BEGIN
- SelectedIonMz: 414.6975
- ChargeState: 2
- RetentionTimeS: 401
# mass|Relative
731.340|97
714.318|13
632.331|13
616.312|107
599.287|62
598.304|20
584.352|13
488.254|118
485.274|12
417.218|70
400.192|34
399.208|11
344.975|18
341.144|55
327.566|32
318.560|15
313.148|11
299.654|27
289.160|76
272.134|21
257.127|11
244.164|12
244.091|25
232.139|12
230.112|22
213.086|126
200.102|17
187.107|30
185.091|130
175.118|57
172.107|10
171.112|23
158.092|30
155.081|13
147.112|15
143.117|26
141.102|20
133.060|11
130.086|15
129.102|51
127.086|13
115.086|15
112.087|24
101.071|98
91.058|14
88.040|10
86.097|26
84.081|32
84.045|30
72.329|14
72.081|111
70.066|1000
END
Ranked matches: {"PDQAQGGR": "good, 90%"}
Mods: none; Molecular formula: C32H53N13O13; Calculated mass: 827.3886 Da; Matched intensity: 78%; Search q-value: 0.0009
Assigned peaks:
P immonium	70.07
Q-NH3 immonium	84.05
D immonium	88.04
Q immonium	101.07
R-NH3 immonium	112.09
y1-NH3	158.09
int(QA-CO)	172.11
y1	175.12
a2	185.09
int(QA)	200.10
b2	213.09
y2	232.14
int(DQ)	244.09
y3-NH3	272.13
y3	289.16
a3	313.15
b3	341.14
y4-H2O	399.21
y4-NH3	400.19
y4	417.22
y5	488.25
y6-NH3	599.29
y6	616.31
y7-NH3	714.32
y7	731.34

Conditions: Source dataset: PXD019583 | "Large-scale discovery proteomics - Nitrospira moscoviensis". Taxon: Nitrospira moscoviensis. Cleaved with trypsin. The instrument used was Q Exactive.